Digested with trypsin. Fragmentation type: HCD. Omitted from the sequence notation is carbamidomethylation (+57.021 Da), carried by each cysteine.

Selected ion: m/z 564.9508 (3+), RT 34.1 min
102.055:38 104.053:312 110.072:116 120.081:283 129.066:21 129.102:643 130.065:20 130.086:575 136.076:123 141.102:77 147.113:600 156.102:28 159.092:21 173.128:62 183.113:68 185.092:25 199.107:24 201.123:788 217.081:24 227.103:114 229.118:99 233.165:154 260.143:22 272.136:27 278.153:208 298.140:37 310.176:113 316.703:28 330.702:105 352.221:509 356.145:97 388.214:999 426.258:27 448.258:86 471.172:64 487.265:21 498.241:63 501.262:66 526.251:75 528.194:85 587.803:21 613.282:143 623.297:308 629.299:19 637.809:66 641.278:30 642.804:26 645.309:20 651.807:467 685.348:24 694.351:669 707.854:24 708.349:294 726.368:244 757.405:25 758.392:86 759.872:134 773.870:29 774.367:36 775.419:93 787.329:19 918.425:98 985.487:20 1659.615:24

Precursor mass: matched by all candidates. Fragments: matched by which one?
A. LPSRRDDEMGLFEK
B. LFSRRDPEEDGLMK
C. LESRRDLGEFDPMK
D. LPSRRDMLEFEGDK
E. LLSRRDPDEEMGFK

It's B: LFSRRDPEEDGLMK. Matches (b and y ions) = 2 for A, 12 for B, 6 for C, 3 for D and 2 for E.

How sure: confident, 98%
Ions assigned: 102.055 E immonium, 104.053 M immonium, 120.081 F immonium, 129.102 y1-H2O, 130.086 y1-NH3, 147.113 y1, 199.107 internal PE-CO, 227.103 internal PE, 233.165 a2, 260.143 y2-H2O, 272.136 internal RD, 278.153 y2, 330.702 b5++, 356.145 internal PEE, 388.214 b6++, 448.258 y4, 471.172 internal DPEE, 487.265 b4-NH3, 501.262 b8++, 528.194 internal PEEDG, 623.297 b10++, 641.278 internal PEEDGL, 642.804 b11-H2O++, 651.807 b11++, 708.349 b12++, 757.405 b6-H2O, 758.392 b6-NH3, 773.870 b13++, 774.367 b13++ 13C, 775.419 b6, 918.425 y8